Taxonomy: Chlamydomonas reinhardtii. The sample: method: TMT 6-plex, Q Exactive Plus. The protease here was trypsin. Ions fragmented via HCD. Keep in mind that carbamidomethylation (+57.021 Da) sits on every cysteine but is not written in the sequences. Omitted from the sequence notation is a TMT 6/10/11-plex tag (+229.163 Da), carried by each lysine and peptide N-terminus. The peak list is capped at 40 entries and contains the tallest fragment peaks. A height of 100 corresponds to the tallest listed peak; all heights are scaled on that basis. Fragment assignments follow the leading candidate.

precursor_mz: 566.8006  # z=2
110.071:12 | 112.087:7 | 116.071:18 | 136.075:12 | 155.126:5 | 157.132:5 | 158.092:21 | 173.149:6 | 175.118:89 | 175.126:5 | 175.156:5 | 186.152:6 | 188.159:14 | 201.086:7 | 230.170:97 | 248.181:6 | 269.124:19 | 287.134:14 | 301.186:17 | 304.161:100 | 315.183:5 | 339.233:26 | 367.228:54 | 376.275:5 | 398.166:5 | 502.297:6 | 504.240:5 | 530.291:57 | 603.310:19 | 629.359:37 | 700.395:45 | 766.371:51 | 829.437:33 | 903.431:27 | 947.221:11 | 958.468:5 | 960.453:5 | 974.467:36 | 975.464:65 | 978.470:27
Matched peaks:
mz,ion
175.118,y1
304.161,y2
504.240,y4
603.310,y5
766.371,y6
367.228,b1
530.291,b2
629.359,b3
700.395,b4
829.437,b5
158.092,y1-NH3
287.134,y2-NH3
339.233,a1
502.297,a2
201.086,internal-AE
110.071,imm. H
112.087,imm. R-NH3
136.075,imm. Y
230.170,whole tag
Putative peptide: HYVAEER - firm, 99%
Modifications: only the fixed ones; Chemical formula: C47[13C]4H78N13[15N]O15; Precursor mass error: -0.8 ppm; Matched intensity: 70%; Cleavages seen: 6 of 6; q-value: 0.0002; Observed mass: 1131.587 Da